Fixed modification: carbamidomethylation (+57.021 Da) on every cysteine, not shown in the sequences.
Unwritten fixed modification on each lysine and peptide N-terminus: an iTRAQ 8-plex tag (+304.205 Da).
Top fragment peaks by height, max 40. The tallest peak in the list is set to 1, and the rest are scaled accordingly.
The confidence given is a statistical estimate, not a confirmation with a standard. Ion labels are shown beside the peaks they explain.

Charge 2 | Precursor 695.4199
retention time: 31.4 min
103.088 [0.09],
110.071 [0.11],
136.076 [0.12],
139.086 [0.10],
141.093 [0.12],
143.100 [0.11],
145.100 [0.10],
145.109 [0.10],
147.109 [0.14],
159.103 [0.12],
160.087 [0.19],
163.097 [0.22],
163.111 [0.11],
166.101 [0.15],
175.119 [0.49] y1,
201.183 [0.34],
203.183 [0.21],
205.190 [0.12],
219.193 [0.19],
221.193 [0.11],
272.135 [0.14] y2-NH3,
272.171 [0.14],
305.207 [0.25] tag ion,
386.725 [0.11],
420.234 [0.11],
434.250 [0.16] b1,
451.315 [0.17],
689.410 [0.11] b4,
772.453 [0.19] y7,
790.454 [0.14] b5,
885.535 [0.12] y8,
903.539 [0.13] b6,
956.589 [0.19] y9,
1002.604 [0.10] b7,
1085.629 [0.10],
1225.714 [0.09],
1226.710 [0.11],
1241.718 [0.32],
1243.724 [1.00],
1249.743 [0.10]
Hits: {"EALATLVVNR": "almost certain, 99%"}
Molecular formula: C54[13C]7H108N17[15N]O18; Theoretical neutral mass: 1388.8294 Da; Matched intensity: 29%; Bond coverage: 8 of 9; Organism: Microcystis aeruginosa; Order taken from the database: V8-N9

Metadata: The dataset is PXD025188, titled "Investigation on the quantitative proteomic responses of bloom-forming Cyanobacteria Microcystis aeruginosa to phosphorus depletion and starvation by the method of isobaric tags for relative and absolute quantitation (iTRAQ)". Sampled organism(s): Microcystis aeruginosa. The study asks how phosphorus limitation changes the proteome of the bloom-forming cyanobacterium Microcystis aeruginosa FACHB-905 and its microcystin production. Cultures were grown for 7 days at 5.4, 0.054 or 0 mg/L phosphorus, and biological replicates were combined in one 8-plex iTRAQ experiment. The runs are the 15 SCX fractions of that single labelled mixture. Sample conditions: strain: FACHB-905; material: cells; medium: BG-11 with varied phosphorus; time: 7 days; mixed conditions: phosphorus 5.4 mg/L (2 replicates), 0.054 mg/L (3 replicates), 0 mg/L (3 replicates); fraction: SCX fraction 9. Proteolysis: trypsin. Measured on Q Exactive HF (HCD).